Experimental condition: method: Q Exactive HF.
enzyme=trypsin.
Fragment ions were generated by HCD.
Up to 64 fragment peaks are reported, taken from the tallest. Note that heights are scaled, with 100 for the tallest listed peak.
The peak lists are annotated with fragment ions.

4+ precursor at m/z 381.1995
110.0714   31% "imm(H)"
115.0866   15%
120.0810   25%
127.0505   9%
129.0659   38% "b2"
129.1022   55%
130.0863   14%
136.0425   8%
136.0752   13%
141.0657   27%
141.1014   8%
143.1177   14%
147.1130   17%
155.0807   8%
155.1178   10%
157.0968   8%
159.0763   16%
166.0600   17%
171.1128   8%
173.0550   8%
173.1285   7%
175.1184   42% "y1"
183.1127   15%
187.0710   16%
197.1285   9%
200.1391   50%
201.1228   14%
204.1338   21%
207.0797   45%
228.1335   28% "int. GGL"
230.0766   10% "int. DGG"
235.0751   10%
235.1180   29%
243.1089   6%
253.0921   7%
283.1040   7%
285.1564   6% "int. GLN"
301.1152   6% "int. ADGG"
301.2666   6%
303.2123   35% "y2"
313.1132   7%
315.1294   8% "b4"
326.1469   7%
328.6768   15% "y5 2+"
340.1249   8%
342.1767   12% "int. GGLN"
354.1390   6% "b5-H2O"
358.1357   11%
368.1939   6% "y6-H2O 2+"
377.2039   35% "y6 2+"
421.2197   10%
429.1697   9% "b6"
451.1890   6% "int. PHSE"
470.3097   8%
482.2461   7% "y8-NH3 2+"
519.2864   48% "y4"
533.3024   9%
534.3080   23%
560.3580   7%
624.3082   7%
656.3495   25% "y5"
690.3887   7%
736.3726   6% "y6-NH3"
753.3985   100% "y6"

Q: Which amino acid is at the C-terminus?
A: R = arginine.

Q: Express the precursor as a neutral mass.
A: The calculation (m/z − 1.00728) × 4 returns 1520.769 Da.

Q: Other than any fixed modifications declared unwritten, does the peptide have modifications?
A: No.

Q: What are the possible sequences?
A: GAADGGLNIPHSEKR
Confidence in the match: 99%

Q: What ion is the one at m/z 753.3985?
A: The identity of the m/z 753.3985 peak is y6: the last 6 residues (PHSEKR), charge 1+.